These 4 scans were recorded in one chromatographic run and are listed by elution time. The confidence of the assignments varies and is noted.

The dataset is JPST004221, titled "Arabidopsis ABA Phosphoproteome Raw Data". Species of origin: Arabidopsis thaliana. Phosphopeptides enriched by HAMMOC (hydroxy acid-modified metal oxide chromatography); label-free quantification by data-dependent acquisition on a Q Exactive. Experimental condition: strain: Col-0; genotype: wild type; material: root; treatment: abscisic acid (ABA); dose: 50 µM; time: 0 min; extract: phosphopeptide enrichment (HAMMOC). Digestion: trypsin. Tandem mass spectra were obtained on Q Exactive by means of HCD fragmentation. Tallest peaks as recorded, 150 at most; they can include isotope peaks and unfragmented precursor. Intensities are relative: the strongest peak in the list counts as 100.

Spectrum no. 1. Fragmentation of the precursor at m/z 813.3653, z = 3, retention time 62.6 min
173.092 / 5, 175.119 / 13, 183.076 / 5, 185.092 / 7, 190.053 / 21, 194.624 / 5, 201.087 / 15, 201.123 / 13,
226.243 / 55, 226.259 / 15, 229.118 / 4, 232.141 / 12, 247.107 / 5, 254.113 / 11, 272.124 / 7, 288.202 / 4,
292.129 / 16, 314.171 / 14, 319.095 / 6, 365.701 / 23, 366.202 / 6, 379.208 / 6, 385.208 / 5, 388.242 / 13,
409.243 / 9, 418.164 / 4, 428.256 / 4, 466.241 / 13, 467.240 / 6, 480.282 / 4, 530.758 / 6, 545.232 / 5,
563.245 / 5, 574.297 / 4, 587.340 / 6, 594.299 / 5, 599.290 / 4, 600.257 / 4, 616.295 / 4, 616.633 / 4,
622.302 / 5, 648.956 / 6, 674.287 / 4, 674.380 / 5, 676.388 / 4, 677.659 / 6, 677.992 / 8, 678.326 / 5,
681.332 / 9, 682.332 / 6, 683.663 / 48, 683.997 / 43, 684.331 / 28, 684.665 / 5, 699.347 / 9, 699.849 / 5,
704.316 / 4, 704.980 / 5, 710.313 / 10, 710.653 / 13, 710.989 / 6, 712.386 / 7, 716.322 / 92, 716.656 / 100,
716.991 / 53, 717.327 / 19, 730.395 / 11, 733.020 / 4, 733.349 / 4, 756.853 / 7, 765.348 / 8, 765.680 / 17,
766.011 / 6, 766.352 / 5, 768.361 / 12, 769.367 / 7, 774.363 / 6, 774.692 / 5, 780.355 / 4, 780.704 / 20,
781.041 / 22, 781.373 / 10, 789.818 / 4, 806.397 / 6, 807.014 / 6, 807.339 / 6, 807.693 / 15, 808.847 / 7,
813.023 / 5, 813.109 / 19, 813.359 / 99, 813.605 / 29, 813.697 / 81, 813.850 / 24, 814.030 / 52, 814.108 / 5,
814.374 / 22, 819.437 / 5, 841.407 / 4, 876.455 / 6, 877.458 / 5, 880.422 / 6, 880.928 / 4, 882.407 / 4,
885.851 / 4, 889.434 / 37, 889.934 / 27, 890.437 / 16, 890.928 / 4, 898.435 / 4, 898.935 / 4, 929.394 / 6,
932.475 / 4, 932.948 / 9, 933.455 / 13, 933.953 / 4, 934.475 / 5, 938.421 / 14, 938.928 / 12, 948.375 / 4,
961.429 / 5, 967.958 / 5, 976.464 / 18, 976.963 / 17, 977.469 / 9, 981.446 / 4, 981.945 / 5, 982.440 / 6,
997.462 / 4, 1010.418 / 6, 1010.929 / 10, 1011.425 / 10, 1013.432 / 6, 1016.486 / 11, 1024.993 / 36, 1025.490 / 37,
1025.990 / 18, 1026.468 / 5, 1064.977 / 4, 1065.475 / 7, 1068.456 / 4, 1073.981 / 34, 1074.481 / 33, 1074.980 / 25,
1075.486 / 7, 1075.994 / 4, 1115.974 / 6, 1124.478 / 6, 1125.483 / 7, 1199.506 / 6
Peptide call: SGFPSSPSVDS[Phospho]LHGASN[Deamidated]GVADGRR
How sure: 0.80
Other candidates: another sequence or form (confidence 0.20)
Matched peaks: y1 (175.119); y3²⁺ (194.624); int(PSS-H2O) (254.113); int(PSS) (272.124); b3 (292.129); y7²⁺ (365.701); y7²⁺ isotope (366.202); int(LHGA) (379.208); y3 (388.242); y11²⁺ (530.758); b6-H2O (545.232); b6 (563.245); y12²⁺ (599.290); y7-H2O (712.386); y21³⁺ (716.322); y21³⁺ isotope (716.656); y21³⁺ 2nd isotope (716.991); y21³⁺ 3rd isotope (717.327); y7 (730.395); y22³⁺ (765.348); y22³⁺ isotope (765.680); y22³⁺ 2nd isotope (766.011); y22³⁺ 3rd isotope (766.352); precursor-H3PO4³⁺ (780.704); precursor-H3PO4³⁺ isotope (781.041); precursor-H3PO4³⁺ 2nd isotope (781.373); precursor-NH3³⁺ (807.693); precursor³⁺ (813.359); precursor³⁺ isotope (813.697); precursor³⁺ 2nd isotope (814.030); y18-H3PO4²⁺ (889.434); y18-H3PO4²⁺ isotope (889.934); y18-H3PO4²⁺ 2nd isotope (890.437); y19-H3PO4²⁺ (932.948); y19-H3PO4²⁺ isotope (933.455); y19-H3PO4²⁺ 2nd isotope (933.953); y18²⁺ (938.421); y18²⁺ isotope (938.928); b10 (961.429); y20-H3PO4²⁺ (976.464); y20-H3PO4²⁺ isotope (976.963); y20-H3PO4²⁺ 2nd isotope (977.469); y19²⁺ (981.945); y19²⁺ isotope (982.440); y21-H3PO4²⁺ (1024.993); y21-H3PO4²⁺ isotope (1025.490); y21-H3PO4²⁺ 2nd isotope (1025.990); y21-H2O²⁺ (1064.977); y21-NH3²⁺ (1065.475); y21²⁺ (1073.981); y21²⁺ isotope (1074.481); y21²⁺ 2nd isotope (1074.980); y21²⁺ 3rd isotope (1075.486)

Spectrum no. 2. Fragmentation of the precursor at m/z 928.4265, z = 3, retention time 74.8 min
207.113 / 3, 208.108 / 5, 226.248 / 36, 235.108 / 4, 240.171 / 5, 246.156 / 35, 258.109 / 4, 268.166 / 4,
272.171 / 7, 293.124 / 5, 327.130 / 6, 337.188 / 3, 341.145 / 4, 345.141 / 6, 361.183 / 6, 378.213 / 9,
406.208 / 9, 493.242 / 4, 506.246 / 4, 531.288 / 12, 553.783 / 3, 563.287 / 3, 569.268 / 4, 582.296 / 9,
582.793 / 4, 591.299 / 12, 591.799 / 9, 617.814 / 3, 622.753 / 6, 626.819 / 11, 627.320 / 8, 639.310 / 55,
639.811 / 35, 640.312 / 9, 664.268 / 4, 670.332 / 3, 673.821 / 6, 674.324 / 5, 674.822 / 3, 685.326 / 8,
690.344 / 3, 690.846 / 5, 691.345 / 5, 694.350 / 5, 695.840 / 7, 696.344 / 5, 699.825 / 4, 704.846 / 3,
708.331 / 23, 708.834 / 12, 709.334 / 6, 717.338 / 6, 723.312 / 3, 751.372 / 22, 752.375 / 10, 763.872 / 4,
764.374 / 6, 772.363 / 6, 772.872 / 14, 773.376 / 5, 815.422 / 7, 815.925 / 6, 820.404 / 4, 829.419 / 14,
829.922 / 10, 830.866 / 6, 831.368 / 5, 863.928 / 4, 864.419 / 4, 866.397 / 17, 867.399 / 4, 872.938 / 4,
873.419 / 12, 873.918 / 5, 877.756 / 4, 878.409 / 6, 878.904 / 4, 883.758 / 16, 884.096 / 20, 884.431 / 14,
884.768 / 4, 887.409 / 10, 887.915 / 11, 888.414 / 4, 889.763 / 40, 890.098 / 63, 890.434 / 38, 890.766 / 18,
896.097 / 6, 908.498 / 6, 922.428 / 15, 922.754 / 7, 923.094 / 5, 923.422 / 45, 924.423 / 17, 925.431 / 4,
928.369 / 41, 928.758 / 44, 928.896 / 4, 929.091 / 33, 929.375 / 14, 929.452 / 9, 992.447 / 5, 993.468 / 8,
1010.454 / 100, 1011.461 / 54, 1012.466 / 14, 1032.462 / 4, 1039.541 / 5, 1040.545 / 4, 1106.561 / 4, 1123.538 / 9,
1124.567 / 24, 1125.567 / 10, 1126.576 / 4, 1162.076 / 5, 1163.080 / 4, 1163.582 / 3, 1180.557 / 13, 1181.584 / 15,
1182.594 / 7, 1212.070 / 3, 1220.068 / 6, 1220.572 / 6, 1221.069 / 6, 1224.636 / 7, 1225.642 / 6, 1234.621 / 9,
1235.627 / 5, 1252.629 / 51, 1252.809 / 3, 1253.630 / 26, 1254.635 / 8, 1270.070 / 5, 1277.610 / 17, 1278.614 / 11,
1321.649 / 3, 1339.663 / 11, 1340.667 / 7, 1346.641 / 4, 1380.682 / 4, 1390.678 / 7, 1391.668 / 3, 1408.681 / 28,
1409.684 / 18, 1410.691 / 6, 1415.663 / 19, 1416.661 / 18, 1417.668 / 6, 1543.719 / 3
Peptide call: EGASPSRPASALGASS[Phospho]PGISGN[Deamidated]GYGLDAR
How sure: 0.90
Precursor error: +0.6 ppm
Backbone bonds with an ion: 19 of 28
Matched peaks: y2 (246.156); b3 (258.109); int(PGI) (268.166); b4-H2O (327.130); b4 (345.141); y3 (361.183); b11²⁺ (506.246); y5 (531.288); b12-H2O²⁺ (553.783); b13-H2O²⁺ (582.296); b13-H2O²⁺ isotope (582.793); b13²⁺ (591.299); b13²⁺ isotope (591.799); b14-H2O²⁺ (617.814); b14²⁺ (626.819); b14²⁺ isotope (627.320); y13²⁺ (639.310); y13²⁺ isotope (639.811); y13²⁺ 2nd isotope (640.312); b15²⁺ (670.332); y14-H3PO4²⁺ (673.821); y14-H3PO4²⁺ isotope (674.324); y14-H3PO4²⁺ 2nd isotope (674.822); b7 (685.326); y6 (694.350); b16-H3PO4²⁺ (704.846); y15-H3PO4²⁺ (717.338); y7 (751.372); y7 isotope (752.375); b8-H2O (764.374); b18²⁺ (830.866); b18²⁺ isotope (831.368); y8 (866.397); y8 isotope (867.399); y19-H3PO4²⁺ (873.419); y19-H3PO4²⁺ isotope (873.918); b19-H2O²⁺ (878.409); b19-H2O²⁺ isotope (878.904); b19²⁺ (887.409); b19²⁺ isotope (887.915); b19²⁺ 2nd isotope (888.414); y9 (923.422); y9 isotope (924.423); y9 2nd isotope (925.431); y10-H2O (992.447); b11-H2O (993.468); y10 (1010.454); y10 isotope (1011.461); y10 2nd isotope (1012.466); b12-H2O (1106.561); y11 (1123.538); b12 (1124.567); b12 isotope (1125.567); b12 2nd isotope (1126.576); y12 (1180.557); b13 (1181.584); b13 isotope (1182.594); y25²⁺ (1220.068); y25²⁺ isotope (1220.572); y25²⁺ 2nd isotope (1221.069); a14 (1224.636); a14 isotope (1225.642); b14-H2O (1234.621); b14-H2O isotope (1235.627); b14 (1252.629); b14 isotope (1253.630); b14 2nd isotope (1254.635); y13 (1277.610); y13 isotope (1278.614); b15-H2O (1321.649); b15 (1339.663); b15 isotope (1340.667); y14-H3PO4 (1346.641); b16-H3PO4 (1408.681); b16-H3PO4 isotope (1409.684); b16-H3PO4 2nd isotope (1410.691)

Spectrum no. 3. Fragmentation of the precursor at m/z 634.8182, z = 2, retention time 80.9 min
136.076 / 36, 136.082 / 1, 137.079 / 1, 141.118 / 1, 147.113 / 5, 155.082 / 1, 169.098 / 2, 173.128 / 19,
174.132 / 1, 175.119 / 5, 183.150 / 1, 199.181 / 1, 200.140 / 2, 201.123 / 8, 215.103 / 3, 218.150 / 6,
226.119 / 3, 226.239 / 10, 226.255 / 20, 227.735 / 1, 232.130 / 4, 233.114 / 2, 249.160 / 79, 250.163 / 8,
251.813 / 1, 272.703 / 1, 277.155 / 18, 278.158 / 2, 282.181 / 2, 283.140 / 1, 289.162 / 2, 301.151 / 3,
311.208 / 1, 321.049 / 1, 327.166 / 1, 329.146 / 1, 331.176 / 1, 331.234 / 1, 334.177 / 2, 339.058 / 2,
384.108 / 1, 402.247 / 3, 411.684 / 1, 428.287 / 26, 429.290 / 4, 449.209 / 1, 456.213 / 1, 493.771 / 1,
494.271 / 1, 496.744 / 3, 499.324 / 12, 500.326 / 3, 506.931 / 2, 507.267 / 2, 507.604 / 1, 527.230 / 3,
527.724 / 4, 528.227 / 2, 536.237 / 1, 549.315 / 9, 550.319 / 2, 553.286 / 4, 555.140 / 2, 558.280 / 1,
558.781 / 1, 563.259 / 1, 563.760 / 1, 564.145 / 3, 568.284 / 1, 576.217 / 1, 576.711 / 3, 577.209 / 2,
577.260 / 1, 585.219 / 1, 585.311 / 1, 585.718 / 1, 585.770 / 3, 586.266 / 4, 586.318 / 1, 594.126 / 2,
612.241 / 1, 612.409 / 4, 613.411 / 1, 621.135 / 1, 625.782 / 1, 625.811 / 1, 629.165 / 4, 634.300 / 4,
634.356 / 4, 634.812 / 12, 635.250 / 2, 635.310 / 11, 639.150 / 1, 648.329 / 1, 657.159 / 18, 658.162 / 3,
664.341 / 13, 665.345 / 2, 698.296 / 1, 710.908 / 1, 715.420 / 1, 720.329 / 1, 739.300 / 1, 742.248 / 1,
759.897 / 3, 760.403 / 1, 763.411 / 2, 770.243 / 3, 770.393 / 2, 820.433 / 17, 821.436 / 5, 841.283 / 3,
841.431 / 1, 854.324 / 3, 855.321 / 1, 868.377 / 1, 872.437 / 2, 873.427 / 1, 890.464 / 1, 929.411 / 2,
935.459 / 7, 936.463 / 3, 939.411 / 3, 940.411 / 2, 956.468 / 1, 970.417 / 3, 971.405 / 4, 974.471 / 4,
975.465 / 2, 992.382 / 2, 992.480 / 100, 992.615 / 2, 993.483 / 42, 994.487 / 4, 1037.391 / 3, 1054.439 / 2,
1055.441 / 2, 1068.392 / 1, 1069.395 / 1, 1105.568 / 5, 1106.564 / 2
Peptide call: YIGN[Deamidated]GVDFLNR
How sure: 0.99
Precursor error: +1.7 ppm
Backbone bonds with an ion: 10 of 10
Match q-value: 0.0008
Matched peaks: imm Y (136.076); imm Y isotope (137.079); y1 (175.119); int(VD) (215.103); a2 (249.160); a2 isotope (250.163); b2 (277.155); b2 isotope (278.158); y2 (289.162); int(GN[Deamidated]GV) (329.146); b3 (334.177); y3 (402.247); b4 (449.209); y9²⁺ (496.744); y4 (549.315); y4 isotope (550.319); y10²⁺ (553.286); precursor-H2O²⁺ (625.811); y5 (664.341); y5 isotope (665.345); b7 (720.329); y6 (763.411); y7 (820.433); y7 isotope (821.436); y8 (935.459); y8 isotope (936.463); y9-H2O (974.471); y9 (992.480); y9 isotope (993.483); y9 2nd isotope (994.487); y10 (1105.568); y10 isotope (1106.564)

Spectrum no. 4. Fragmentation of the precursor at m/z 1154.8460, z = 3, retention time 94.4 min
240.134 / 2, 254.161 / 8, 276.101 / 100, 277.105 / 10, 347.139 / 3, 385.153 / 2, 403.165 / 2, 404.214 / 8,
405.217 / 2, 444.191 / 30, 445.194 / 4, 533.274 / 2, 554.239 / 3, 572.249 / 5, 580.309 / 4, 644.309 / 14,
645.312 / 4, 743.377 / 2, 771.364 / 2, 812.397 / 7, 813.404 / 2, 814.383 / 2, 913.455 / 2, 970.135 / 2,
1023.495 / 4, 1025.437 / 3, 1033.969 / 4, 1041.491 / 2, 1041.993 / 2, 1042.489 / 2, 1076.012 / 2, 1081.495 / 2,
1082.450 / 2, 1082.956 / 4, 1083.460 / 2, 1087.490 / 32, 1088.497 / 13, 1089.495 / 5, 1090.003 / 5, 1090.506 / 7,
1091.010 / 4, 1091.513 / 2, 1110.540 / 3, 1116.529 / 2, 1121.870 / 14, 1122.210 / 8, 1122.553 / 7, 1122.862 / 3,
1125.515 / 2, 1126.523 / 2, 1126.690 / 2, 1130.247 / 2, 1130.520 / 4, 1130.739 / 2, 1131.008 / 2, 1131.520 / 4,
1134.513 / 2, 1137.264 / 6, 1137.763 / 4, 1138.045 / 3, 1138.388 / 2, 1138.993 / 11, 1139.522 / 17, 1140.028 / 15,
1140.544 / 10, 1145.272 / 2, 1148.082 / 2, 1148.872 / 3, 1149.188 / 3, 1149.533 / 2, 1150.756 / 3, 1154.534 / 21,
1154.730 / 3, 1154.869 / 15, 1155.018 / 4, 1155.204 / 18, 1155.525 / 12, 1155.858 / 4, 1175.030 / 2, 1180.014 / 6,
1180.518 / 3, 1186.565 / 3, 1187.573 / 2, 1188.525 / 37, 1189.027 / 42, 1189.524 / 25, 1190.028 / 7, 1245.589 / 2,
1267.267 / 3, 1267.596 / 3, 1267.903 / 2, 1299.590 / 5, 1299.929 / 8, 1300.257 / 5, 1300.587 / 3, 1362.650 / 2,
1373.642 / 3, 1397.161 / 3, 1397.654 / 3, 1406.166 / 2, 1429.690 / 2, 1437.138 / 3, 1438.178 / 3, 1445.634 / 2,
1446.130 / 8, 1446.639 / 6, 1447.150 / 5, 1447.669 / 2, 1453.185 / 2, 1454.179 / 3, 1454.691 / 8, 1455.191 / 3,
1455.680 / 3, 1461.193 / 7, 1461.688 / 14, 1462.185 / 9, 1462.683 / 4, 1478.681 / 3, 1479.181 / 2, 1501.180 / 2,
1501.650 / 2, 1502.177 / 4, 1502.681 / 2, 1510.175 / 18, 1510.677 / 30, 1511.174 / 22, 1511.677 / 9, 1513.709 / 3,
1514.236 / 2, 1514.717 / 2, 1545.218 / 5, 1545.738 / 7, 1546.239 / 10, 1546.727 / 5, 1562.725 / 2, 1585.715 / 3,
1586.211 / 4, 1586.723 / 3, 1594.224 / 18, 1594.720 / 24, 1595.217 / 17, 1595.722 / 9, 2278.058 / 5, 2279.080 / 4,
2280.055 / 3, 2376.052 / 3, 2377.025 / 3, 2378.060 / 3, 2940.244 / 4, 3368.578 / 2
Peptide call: RPPGGSPTYSTGSQS[Phospho]AHWDNIVPM[Oxidation]GTLQPAPC[Carbamidomethyl]
How sure: 0.85
Other candidates: another sequence or form (confidence 0.15)
Precursor error: -0.2 ppm
Backbone bonds with an ion: 12 of 31
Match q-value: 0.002
Matched peaks: b2 (254.161); y2 (276.101); y2 isotope (277.105); y3 (347.139); int(PM[Oxidation]GT) (403.165); y4 (444.191); y4 isotope (445.194); y5 (572.249); int(PM[Oxidation]GTLQ) (644.309); int(PM[Oxidation]GTLQ) isotope (645.312); b9 (913.455); y10-CH4SO (1023.495); b19²⁺ (1025.437); b20²⁺ (1082.450); b20²⁺ isotope (1082.956); b20²⁺ 2nd isotope (1083.460); y10 (1087.490); y10 isotope (1088.497); y10 2nd isotope (1089.495); b21²⁺ (1138.993); b12-H2O (1140.544); b22-NH3²⁺ (1180.014); b22-NH3²⁺ isotope (1180.518); y11 (1186.565); y11 isotope (1187.573); b22²⁺ (1188.525); b22²⁺ isotope (1189.027); b22²⁺ 2nd isotope (1189.524); b22²⁺ 3rd isotope (1190.028); b13 (1245.589); b14 (1373.642); b27-H3PO4²⁺ (1397.161); b27-H3PO4²⁺ isotope (1397.654); b27-H2O²⁺ (1437.138); b27²⁺ (1446.130); b27²⁺ isotope (1446.639); b27²⁺ 2nd isotope (1447.150); b28-H3PO4²⁺ (1461.193); b28-H3PO4²⁺ isotope (1461.688); b28-H3PO4²⁺ 2nd isotope (1462.185); b28-H3PO4²⁺ 3rd isotope (1462.683); b28-H2O²⁺ (1501.180); b28-NH3²⁺ (1501.650); b28²⁺ (1510.175); b28²⁺ isotope (1510.677); b28²⁺ 2nd isotope (1511.174); b28²⁺ 3rd isotope (1511.677); b16-H3PO4 (1513.709); b16-H3PO4 isotope (1514.717); b30-H3PO4²⁺ (1545.218); b30-NH3²⁺ (1585.715); b30-NH3²⁺ isotope (1586.211); b30-NH3²⁺ 2nd isotope (1586.723); b30²⁺ (1594.224); b30²⁺ isotope (1594.720); b30²⁺ 2nd isotope (1595.217); b30²⁺ 3rd isotope (1595.722); b22-H3PO4 (2278.058); b22-H3PO4 isotope (2279.080); b22 (2376.052)